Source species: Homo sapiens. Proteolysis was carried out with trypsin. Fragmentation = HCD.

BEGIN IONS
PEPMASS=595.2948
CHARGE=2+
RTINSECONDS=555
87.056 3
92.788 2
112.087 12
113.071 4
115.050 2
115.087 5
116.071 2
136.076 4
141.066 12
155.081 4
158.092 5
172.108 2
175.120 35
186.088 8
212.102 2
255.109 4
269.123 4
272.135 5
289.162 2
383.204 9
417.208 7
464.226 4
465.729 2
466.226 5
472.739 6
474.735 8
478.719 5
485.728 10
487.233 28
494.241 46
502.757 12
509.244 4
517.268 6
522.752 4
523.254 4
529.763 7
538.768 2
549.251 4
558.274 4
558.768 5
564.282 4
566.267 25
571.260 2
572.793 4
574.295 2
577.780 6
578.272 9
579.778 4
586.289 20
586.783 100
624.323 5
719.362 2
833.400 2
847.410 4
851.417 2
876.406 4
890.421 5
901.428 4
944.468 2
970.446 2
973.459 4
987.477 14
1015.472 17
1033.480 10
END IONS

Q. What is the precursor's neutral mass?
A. Evaluating 2 × (m/z − 1.00728) gives 1188.575 Da.

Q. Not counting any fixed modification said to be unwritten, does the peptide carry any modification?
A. Yes, the peptide carries methylation on R7.

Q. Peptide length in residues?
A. The peptide is 12 residues long.

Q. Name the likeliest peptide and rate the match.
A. GGAPGNR(me)GGYNR
Chance of being right: 99%

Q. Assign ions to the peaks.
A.
* 175.120 = y_1
* 289.162 = y_2
* 509.244 = y_4
* 566.267 = y_5
* 502.757 = y_9^2+
* 115.050 = b_2
* 186.088 = b_3
* 624.323 = b_7
* 901.428 = b_10
* 1015.472 = b_11
* 272.135 = y_2-NH3
* 719.362 = y_6-NH3
* 833.400 = y_7-NH3
* 417.208 = y_7-NH3^2+
* 890.421 = y_8-NH3
* 987.477 = y_9-NH3
* 494.241 = y_9-NH3^2+
* 529.763 = y_10-NH3^2+
* 558.274 = y_11-NH3^2+
* 87.056 = a_2
* 158.092 = a_3
* 586.289 = precursor-H2O^2+
* 586.783 = precursor-NH3^2+
* 155.081 = PG internal
* 269.123 = PGN internal
* 112.087 = imm(R-NH3)
* 136.076 = imm(Y)